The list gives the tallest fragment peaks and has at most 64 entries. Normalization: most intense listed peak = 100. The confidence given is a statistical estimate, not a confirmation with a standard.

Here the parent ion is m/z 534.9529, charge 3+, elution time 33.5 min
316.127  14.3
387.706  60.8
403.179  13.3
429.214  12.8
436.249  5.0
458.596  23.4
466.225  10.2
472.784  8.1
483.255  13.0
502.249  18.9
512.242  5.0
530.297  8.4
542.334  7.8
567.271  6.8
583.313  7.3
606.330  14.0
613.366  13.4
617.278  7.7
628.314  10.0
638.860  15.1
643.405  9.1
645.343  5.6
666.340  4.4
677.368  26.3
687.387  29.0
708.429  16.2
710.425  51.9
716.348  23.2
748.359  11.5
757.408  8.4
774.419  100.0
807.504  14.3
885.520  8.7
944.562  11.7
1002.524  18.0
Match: VSSVEVDLPAM(ox)LAQK (0.90)
Chemical formula: C69H119N17O24S
Mass error: +2.1 ppm
Bonds covered: 6 of 14
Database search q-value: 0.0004
Measured neutral mass: 1601.837 Da
Stretches of unproven order: V1-E5, M11-K15
Explained peaks: 774.419 is y7 | 387.706 is y7(2+) | 710.425 is y7-64 | 677.368 is y6 | 716.348 is b7 | 502.249 is b5 | 1002.524 is y9 | 606.330 is y5 | 613.366 is y6-64 | 429.214 is int LPAM(ox) | 628.314 is int PAM(ox)LAQ | 542.334 is y5-64 | 583.313 is b6-18

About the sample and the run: Sample: Arabidopsis thaliana. Sample conditions: strain: Col-0; time: 2.5 weeks growth; medium: soil, 16 hour photoperiod. Digestion: trypsin. Spectra were acquired on Q Exactive.